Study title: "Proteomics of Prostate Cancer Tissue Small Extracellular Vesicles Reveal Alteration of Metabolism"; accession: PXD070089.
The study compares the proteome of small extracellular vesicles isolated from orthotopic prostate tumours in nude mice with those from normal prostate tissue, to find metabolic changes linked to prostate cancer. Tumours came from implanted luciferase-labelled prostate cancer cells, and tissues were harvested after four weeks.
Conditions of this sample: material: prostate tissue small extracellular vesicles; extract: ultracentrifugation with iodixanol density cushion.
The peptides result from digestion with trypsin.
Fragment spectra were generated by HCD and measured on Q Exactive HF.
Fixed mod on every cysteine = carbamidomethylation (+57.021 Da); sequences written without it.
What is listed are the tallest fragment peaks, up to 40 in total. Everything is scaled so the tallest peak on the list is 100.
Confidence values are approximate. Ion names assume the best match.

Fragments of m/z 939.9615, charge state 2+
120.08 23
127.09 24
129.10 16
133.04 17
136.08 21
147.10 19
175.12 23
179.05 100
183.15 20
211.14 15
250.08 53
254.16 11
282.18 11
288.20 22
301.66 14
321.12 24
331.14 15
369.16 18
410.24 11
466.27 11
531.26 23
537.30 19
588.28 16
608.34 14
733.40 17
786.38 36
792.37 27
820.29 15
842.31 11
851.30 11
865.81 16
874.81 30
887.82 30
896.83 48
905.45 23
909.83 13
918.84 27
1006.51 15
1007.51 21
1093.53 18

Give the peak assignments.
120.08 (Imm-F); 133.04 (Imm-C(cam)); 179.05 (y1+); 250.08 (y2+); 282.18 (int(PLA)); 321.12 (y3+); 331.14 (int(CGL)); 466.27 (int(PTGPL)); 531.26 (y5+); 537.30 (int(PTGPLA)); 588.28 (y6+); 786.38 (y8+); 792.37 (b7+); 905.45 (b8+); 1093.53 (b10+)

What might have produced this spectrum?
GKEFCGLITSPTGPLAAC (0.99)

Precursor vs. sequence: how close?
Since the calculated m/z is 939.9581, the error works out to +3.7 ppm.

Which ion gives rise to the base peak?
m/z 179.05 corresponds to y1+, i.e. the last residue (C), charge 1+.

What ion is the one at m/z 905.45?
m/z 905.45 corresponds to b8+, i.e. the first 8 residues (GKEFCGLI), charge 1+.

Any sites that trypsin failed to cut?
Yes; the enzyme missed 1, after K2.